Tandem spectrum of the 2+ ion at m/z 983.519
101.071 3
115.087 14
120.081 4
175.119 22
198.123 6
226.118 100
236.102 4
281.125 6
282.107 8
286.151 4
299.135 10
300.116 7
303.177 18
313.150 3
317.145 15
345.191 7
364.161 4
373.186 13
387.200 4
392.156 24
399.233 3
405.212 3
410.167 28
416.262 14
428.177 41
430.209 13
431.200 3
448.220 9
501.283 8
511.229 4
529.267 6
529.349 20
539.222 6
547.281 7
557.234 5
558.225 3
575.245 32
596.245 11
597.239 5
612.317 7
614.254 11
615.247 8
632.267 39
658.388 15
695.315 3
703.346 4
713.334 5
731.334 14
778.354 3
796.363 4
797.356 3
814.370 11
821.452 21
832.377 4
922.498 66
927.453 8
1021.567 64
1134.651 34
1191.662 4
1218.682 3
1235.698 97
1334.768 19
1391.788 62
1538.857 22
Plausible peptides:
1. [Formyl]-SSPQFGVTLVTYELLQR: 0.55
2. S[Formyl]SPQFGVTLVTYELLQR: 0.15
3. SS[Formyl]PQFGVTLVTYELLQR: 0.15
Positional isomers that this scan does not fully resolve.
From protein: Electrogenic aspartate/glutamate antiporter SLC25A12, mitochondrial (Slc25a12, Q8BH59) | Observed mass: 1965.023 Da
Ion assignments, assuming the first: 175.119 (y1) | 303.177 (y2) | 416.262 (y3) | 529.349 (y4) | 658.388 (y5) | 821.452 (y6) | 922.498 (y7) | 1021.567 (y8) | 1134.651 (y9) | 1235.698 (y10) | 1334.768 (y11) | 1391.788 (y12) | 1538.857 (y13) | 300.116 (b3) | 428.177 (b4) | 575.245 (b5) | 632.267 (b6) | 731.334 (b7) | 832.377 (b8) | 286.151 (y2-NH3) | 399.233 (y3-NH3) | 1218.682 (y10-NH3) | 282.107 (b3-H2O) | 410.167 (b4-H2O) | 557.234 (b5-H2O) | 558.225 (b5-NH3) | 614.254 (b6-H2O) | 814.370 (b8-H2O) | 927.453 (b9-H2O) | 198.123 (internal PQ-CO) | 226.118 (internal PQ) | 313.150 (internal SPQ) | 373.186 (internal PQF) | 405.212 (internal FGVT) | 430.209 (internal PQFG) | 101.071 (imm Q) | 120.081 (imm F)

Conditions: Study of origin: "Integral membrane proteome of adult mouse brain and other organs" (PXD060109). In terms of species, the sample is from Mus musculus. Experimental condition: genotype: wild type; material: skeletal muscle; extract: integral membrane fraction (carbonate-extracted); time: adult. Enzymatic digestion was performed using trypsin.